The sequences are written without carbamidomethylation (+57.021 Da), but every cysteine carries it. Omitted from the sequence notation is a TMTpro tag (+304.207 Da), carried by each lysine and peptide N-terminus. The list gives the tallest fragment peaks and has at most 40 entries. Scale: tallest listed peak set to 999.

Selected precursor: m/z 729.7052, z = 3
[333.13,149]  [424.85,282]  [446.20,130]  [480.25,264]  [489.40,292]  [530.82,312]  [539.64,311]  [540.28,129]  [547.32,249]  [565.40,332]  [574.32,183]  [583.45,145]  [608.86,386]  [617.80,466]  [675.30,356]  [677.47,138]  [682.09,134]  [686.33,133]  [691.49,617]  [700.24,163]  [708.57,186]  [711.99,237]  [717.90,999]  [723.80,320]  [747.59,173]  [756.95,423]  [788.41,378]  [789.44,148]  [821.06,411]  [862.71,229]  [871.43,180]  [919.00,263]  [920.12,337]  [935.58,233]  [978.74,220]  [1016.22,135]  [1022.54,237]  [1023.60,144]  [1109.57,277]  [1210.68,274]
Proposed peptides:
#1 MSSHTETSSFLQTLTGR | 99%
Modified residues: only the fixed ones | Chemical formula: C86[13C]7H152N24[15N]2O32S | Calculated monoisotopic mass: 2186.0962 Da | Mass error: -1.1 ppm | Matched intensity: 63% | Cleavages seen: 11 of 16 | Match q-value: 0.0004 | Organism: Homo sapiens | Observed mass: 2186.094 Da | Residues whose order the peaks leave open: M1-T5, G16-R17
Labelled peaks: 333.13 is y3 | 424.85 is b5^2 | 446.20 is y4 | 489.40 is b6^2 | 539.64 is b7^2 | 547.32 is y5 | 574.32 is b8-H2O^2 | 583.45 is b8^2 | 617.80 is b9-H2O^2 | 675.30 is y6 | 691.49 is b10-H2O^2 | 700.24 is b10^2 | 711.99 is y13-H2O^2 | 723.80 is prec-H2O^3 | 756.95 is b11^2 | 788.41 is y7 | 821.06 is b12^2 | 871.43 is b13^2 | 919.00 is b14-H2O^2 | 935.58 is y8 | 978.74 is b15^2 | 1022.54 is y9 | 1023.60 is y9 isotope | 1109.57 is y10 | 1210.68 is y11

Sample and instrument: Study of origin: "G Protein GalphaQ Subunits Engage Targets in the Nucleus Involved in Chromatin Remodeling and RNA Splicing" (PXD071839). Organism(s): Homo sapiens. Recorded for this sample: strain: HEK293A; material: cells; extract: streptavidin pulldown of biotinylated proteins; multiplexed conditions: Galphaq(Q209L)-TurboID, Galphaq(wild type)-TurboID, TurboID-CaaX control. The protease here was trypsin. Run on Orbitrap Fusion, fragmented with CID. Fragment tolerance: 0.5 m/z.